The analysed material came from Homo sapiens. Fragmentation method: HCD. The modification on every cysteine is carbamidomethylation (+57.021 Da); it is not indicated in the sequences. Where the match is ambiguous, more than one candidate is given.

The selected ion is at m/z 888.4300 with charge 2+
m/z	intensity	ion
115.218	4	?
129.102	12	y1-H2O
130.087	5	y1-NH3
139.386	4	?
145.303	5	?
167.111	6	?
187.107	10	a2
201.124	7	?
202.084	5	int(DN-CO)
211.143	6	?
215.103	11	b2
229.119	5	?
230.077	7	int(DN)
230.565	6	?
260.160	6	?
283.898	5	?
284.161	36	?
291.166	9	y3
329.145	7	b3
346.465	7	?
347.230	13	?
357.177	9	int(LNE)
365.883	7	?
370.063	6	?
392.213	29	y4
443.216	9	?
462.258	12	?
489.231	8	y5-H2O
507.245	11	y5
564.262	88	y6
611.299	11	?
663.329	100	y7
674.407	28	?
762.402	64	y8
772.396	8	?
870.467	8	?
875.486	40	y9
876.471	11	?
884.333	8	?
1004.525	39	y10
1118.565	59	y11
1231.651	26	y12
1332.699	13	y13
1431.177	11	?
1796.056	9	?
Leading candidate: VDNDTLNELVVGDTSGK 90%
Precursor error: -7.3 ppm
Organism: Homo sapiens
Order not fixed by the main ion series: V1-D2, S15-K17